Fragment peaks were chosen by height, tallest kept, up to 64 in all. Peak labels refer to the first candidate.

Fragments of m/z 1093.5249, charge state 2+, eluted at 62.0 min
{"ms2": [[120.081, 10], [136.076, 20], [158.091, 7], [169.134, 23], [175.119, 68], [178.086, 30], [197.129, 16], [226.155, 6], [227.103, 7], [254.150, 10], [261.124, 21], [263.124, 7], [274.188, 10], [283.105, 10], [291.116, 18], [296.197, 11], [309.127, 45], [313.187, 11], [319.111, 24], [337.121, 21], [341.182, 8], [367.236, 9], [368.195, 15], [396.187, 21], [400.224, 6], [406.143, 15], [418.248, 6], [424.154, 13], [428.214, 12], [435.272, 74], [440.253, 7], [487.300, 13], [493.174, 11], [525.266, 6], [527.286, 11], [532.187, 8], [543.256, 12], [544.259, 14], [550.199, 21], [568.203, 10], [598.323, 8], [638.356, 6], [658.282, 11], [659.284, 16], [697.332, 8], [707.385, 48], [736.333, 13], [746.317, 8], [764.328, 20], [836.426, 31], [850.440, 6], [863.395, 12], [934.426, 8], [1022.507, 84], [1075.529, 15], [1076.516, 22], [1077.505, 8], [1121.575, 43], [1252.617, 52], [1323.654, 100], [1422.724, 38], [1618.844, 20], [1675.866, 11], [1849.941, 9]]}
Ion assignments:
175.119: y1 +R
274.188: y2 +V
487.300: y4 +NV
707.385: y6 +GY
836.426: y7 +E
1022.507: y8 +W
1121.575: y9 +V
1252.617: y10 +M
1323.654: y11 +A
1422.724: y12 +V
1618.844: y14 +PV
1675.866: y15 +G
1849.941: y17 +SS
337.121: b2 +[+42.0106]-YM
424.154: b3 +S
568.203: b5 +SG
764.328: b7 +PV
863.395: b8 +V
158.091: y1-17
319.111: b2-18
406.143: b3-18
493.174: b4-18
550.199: b5-18
746.317: b7-18
178.086: a1
309.127: a2
736.333: a7
169.134: int. PV-28
197.129: int. PV
254.150: int. GPV
296.197: int. PVV
313.187: int. NVV
341.182: int. SGPV
367.236: int. PVVA
136.076: immonium Y
Peptide call: [+42.0106]-YMSSGPVVAMVWEGYNVVR, probability 75%

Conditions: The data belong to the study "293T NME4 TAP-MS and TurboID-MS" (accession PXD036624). Organism: Homo sapiens. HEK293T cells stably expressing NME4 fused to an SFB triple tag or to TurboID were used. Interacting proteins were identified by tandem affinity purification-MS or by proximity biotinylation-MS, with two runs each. Experimental condition: strain: HEK293T; material: cells; treatment: bait: NME4. Cleaved with trypsin. Fragmentation: HCD; instrument: Q Exactive HF.